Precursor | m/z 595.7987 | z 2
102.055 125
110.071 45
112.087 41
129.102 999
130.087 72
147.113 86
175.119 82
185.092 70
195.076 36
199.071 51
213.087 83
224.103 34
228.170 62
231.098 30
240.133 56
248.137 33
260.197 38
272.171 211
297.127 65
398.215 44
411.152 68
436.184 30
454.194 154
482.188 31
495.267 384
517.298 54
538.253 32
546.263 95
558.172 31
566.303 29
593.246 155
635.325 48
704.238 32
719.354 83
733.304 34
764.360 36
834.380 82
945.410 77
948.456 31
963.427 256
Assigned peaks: imm E (102.06); y1-H2O (129.10); y1-NH3 (130.09); y1 (147.11); b2 (228.17); y2 (260.20); y4 (517.30); y9 2+ (546.26); y6 (719.35); y7 (834.38); y8-H2O (945.41); y8 (963.43)
Leading candidate: VKEDSDEQIK
Posterior probability: 99%
PTMs: none; Calculated monoisotopic mass: 1189.5826 Da; Error: +0.2 ppm; Bonds covered: 7 of 9; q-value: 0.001; Protein's organism: Homo sapiens; Observed mass: 1189.583 Da; Stretches of unproven order: S5-D6, E7-Q8

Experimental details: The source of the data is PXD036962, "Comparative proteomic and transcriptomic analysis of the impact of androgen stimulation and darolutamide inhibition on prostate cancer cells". Origin (species): Homo sapiens. Experimental condition: strain: VCaP; material: prostate cancer cell line. Proteins were cut into peptides with trypsin. Spectra were recorded on Q Exactive Plus using HCD fragmentation.